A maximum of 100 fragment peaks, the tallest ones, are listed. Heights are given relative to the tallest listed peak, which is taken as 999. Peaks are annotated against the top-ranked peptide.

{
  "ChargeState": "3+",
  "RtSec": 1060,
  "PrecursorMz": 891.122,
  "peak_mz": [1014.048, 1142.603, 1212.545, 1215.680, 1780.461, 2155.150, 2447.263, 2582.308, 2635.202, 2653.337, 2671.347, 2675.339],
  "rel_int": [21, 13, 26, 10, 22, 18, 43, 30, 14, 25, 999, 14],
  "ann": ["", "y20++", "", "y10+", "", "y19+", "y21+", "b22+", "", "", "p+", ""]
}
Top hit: SHYEEGPGKNLPFSVENKWRLLA
How sure: 0.90
Elemental formula: C122H183N33O35
Calculated mass: 2670.3554 Da
Bonds covered: 5 of 22
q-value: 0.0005
Protein match: Cytochrome c oxidase subunit 7C, mitochondrial (Cox7c, P17665)
Organism: Mus musculus
Observed mass: 2670.344 Da
Residues the ladder does not order: S1-H2, E5-F13, S14-L22

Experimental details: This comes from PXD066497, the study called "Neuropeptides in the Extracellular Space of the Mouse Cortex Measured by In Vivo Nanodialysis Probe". Organism: Mus musculus. No protease was used to prepare these peptides. These spectra were measured on timsTOF Pro.